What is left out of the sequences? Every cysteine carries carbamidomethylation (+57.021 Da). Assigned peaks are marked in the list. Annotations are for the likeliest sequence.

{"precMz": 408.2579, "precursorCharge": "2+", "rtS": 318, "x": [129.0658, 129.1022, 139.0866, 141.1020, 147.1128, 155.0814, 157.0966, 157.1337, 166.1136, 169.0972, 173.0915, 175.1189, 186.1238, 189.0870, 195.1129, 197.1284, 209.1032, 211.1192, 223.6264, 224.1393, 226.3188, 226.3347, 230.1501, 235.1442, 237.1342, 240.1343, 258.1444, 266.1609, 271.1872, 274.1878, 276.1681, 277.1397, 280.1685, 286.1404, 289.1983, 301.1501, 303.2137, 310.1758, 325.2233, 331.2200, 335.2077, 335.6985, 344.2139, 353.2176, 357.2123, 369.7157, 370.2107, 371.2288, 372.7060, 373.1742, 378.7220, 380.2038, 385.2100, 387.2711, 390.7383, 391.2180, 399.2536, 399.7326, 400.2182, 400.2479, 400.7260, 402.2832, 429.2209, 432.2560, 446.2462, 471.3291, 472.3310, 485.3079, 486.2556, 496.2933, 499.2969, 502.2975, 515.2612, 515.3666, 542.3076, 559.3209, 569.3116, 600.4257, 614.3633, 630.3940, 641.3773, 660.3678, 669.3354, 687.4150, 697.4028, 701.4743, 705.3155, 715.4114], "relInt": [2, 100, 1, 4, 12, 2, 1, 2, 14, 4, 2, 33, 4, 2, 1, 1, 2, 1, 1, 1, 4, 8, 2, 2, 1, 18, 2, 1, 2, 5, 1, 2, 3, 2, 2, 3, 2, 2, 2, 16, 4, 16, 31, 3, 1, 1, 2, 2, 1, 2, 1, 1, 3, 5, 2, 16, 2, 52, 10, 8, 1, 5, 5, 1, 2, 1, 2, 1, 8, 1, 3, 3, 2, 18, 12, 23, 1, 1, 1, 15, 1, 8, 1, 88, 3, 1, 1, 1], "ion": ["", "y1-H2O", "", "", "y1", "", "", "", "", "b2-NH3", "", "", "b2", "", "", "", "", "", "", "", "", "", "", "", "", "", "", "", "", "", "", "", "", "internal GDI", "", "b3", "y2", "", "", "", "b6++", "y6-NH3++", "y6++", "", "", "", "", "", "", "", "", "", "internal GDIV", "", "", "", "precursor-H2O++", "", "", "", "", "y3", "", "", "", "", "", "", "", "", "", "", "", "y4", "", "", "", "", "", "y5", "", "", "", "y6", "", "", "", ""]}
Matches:
1. KGDIVRK, 99%
Mods: none; Elemental formula: C35H66N12O10; Bond coverage: 6 of 6; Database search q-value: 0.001; Source protein: Similar to Vacuolar protein sorting 26 homolog (VPS26 protein homolog), isoform CRA_a (Vps26b, M0R4K2); Species: Rattus norvegicus; Measured neutral mass: 814.501 Da; Residues whose order the peaks leave open: none

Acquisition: The analysed material came from Rattus norvegicus. Sample conditions: strain: Brown Norway; material: visual cortex. The proteins were cleaved with trypsin. Data were collected on Orbitrap Exploris 480.